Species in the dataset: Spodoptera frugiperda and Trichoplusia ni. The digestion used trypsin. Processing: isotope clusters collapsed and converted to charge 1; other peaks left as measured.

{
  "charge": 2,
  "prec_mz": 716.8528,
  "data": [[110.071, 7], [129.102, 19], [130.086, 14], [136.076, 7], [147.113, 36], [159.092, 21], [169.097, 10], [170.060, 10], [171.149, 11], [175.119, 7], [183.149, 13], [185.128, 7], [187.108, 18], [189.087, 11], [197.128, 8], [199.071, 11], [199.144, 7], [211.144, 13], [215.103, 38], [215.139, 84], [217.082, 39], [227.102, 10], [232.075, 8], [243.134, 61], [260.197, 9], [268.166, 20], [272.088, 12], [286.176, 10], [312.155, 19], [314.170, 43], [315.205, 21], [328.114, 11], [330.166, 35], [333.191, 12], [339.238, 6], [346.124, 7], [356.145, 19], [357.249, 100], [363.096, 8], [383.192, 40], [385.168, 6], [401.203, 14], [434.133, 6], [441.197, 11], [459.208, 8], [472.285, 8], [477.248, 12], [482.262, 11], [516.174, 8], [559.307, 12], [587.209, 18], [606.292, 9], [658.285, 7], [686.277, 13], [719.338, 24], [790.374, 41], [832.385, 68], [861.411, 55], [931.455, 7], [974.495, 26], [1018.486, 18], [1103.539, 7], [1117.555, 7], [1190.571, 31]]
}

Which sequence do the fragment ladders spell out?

Precursor m/z 716.8528 at 2+ works out to 1431.691 Da neutral mass.

y series, read from the C-terminus, beginning at water plus a proton (19.018):
y1 147.113: +128.095 = K
y2 260.197: +113.084 = L/I
y3 357.249: +97.052 = P
y5 559.307: +202.058 = a mass that would fit A + M, or D + S
y6 719.338: +160.031 = C(+57.02)
y7 790.374: +71.036 = A
y8 861.411: +71.037 = A
y9 974.495: +113.084 = L/I
y10 1103.539: +129.044 = E
y11 1190.571: +87.032 = S
From: last y ion; to: whole peptide (MH+); difference: 242.13 = a mass that would fit E + L/I, or K + N

The b series goes from the N-terminus, and its starting value is a proton (1.007):
b2 243.134: +242.127 = a mass that would fit E + L/I, or K + N
b3 330.166: +87.032 = S
b4 459.208: +129.042 = E

Together the steps give [242.127 Da]SELAAC[+57.0215][202.058 Da]PLK, with each open stretch written as its mass. Mass does not tell L from I, so L stands for either.

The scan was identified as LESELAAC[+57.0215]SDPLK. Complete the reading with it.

242.127 Da is LE, whose residues add up to 242.127.
202.058 Da is SD, whose residues add up to 202.059.
Total: 1431.692 Da calculated, 1431.691 Da from the precursor.

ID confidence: very high, 99%
Labelled peaks: 129.10 (y1-H2O) | 130.09 (y1-NH3) | 147.11 (y1) | 183.15 (internal-PL-CO) | 185.13 (internal-LA) | 189.09 (internal-ES-CO) | 199.07 (internal-ES-H2O) | 211.14 (internal-PL) | 215.14 (a2) | 217.08 (internal-ES) | 232.08 (internal-AC[+57.0215]) | 243.13 (b2) | 260.20 (y2) | 312.16 (b3-H2O) | 314.17 (internal-ELA) | 328.11 (internal-ESE-H2O) | 330.17 (b3) | 339.24 (y3-H2O) | 346.12 (internal-ESE) | 357.25 (y3) | 363.10 (internal-C[+57.0215]SD) | 401.20 (internal-SELA) | 434.13 (internal-AC[+57.0215]SD) | 441.20 (b4-H2O) | 459.21 (b4) | 559.31 (y5) | 719.34 (y6) | 790.37 (y7) | 861.41 (y8) | 974.50 (y9) | 1103.54 (y10) | 1190.57 (y11)